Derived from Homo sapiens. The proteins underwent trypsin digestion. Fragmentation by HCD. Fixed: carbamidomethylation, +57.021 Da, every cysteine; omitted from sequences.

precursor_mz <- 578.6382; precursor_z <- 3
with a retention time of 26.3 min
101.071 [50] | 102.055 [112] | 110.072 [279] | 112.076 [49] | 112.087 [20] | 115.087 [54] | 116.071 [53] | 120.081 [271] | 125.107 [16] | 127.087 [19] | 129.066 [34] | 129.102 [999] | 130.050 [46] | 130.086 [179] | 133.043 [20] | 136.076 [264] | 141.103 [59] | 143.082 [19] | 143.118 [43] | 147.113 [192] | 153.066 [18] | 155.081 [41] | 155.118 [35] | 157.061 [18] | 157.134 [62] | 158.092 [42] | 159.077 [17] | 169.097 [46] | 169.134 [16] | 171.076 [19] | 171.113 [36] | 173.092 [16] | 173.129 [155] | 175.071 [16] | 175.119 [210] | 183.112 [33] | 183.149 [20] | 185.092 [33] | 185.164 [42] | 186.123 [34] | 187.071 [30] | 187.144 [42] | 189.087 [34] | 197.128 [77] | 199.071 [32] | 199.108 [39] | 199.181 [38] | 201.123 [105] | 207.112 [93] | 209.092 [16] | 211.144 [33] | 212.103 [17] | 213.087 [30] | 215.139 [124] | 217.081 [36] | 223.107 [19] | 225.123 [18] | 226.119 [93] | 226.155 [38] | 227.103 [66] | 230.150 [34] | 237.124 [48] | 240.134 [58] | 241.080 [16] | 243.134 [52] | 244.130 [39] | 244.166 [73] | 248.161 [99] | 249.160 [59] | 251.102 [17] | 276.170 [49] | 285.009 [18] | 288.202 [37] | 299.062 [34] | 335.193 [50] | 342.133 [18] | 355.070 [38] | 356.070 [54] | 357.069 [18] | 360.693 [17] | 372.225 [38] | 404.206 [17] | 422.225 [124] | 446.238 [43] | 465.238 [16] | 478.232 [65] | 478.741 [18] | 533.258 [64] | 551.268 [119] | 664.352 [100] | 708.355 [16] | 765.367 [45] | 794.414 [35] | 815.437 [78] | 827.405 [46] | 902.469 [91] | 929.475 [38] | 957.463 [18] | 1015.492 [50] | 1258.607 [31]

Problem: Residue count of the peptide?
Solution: 15 residues long.

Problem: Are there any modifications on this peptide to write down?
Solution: No modification to report.

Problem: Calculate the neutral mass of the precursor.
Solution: The neutral mass is 1732.893 Da, from (m/z − 1.00728) × 3.

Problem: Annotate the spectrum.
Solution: 147.11 is y1 +K, 248.16 is y2 +T, 335.19 is y3 +S, 422.23 is y4 +S, 551.27 is y5 +E, 664.35 is y6 +I, 827.41 is y7 +Y, 1015.49 is y9 +ST, 1258.61 is y11 +DK, 201.12 is b2 +LS, 129.10 is y1-H2O, 130.09 is y1-NH3, 230.15 is y2-H2O, 116.07 is y2-NH3^2, 533.26 is y5-H2O, 183.11 is b2-H2O, 173.13 is a2, 372.23 is internal KDK, 465.24 is internal STYI, 478.23 is internal SFKD, 102.06 is imm(E), 120.08 is imm(F), 136.08 is imm(Y)

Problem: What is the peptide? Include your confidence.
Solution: LSFKDKSTYIESSTK
Chance of being right: 99%
Could also be: n/a

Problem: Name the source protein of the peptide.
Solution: Putative lipid scramblase CLPTM1 (CLPTM1, O96005), residues 455 to 469.